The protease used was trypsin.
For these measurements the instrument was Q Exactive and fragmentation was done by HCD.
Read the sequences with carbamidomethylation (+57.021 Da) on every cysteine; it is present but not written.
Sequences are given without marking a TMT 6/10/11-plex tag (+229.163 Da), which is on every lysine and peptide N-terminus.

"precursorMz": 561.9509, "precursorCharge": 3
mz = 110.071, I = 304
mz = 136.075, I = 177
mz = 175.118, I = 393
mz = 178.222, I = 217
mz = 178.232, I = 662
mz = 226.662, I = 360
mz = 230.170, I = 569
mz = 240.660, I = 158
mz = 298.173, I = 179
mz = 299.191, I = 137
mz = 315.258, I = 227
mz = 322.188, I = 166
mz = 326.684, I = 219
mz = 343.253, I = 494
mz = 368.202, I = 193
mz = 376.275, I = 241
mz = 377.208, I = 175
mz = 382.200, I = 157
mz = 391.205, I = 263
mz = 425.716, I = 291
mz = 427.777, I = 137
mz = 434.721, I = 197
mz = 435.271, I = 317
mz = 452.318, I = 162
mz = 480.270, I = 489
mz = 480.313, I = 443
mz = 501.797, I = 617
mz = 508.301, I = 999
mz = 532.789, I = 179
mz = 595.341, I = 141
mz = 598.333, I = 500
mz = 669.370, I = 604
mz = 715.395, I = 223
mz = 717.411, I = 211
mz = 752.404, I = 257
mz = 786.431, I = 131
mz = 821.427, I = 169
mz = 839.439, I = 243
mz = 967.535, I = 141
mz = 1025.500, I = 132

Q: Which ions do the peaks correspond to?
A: {"H immonium": 110.071, "Y immonium": 136.075, "y1": 175.118, "whole tag": 230.170, "b2^2": 240.660, "b3^2": 298.173, "a1": 315.258, "y2": 322.188, "b4^2": 326.684, "b1": 343.253, "b5-H2O^2": 382.200, "b5^2": 391.205, "b6-H2O^2": 425.716, "b6^2": 434.721, "y3": 435.271, "a2": 452.318, "b2": 480.313, "b3": 595.341, "y4": 598.333, "y5": 669.370, "y6-CH4SO": 752.404, "y7-CH4SO": 839.439, "y9-CH4SO": 1025.500}

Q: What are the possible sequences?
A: IHN(+0.98)GESM(+15.99)AYLFR
Estimated confidence: 99%

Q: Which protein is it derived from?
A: Phosphoribosyl pyrophosphate synthase-associated protein 1 (Prpsap1, Q63468), residues 339 to 350.

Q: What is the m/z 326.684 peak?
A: m/z 326.684 corresponds to b4^2, i.e. the first 4 residues (IHNG), charge 2+.

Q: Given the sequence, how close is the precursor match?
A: Compared with the calculated m/z (561.9503), the error amounts to +1.1 ppm.

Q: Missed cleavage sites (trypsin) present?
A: No missed cleavages.